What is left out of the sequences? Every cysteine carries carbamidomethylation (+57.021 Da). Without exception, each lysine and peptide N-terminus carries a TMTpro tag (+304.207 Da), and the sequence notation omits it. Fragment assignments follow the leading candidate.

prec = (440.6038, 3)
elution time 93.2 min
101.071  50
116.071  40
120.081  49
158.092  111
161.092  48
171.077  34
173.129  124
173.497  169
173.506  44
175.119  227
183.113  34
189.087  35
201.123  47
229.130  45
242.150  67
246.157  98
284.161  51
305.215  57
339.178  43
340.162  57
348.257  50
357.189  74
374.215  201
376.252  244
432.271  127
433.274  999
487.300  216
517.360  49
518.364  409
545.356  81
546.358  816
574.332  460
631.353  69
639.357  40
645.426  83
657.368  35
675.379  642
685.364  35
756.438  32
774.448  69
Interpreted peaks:
  175.119 y1 +R
  246.157 y2 +A
  374.215 y3 +Q
  487.300 y4 +L
  574.332 y5 +S
  675.379 y6 +T
  774.448 y7 +V
  376.252 b1 +A
  433.274 b2 +G
  546.358 b3 +I
  645.426 b4 +V
  158.092 y1-NH3
  229.130 y2-NH3
  357.189 y3-NH3
  657.368 y6-H2O
  756.438 y7-H2O
  348.257 a1
  518.364 a3
  161.092 internal TS-CO
  171.077 internal TS-H2O
  173.129 internal VT-CO
  183.113 internal VT-H2O
  189.087 internal TS
  201.123 internal VT
  242.150 internal LQ
  101.071 immonium Q
  305.215 cleaved tag
Peptide: AGIVTSLQAR
How sure: near certain, 99%
Close rivals: none in contention
Molecular formula: C51[13C]7H103N15[15N]2O17
Monoisotopic mass: 1318.7893 Da
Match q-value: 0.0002
Species: Mus musculus
Neutral mass: 1318.790 Da
Order not fixed by the main ion series: none

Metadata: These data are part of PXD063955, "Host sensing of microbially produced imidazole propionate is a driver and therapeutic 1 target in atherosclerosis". The analysed material came from Mus musculus. The proteins had been digested by trypsin. MS2 spectra: HCD, acquired on Orbitrap Fusion.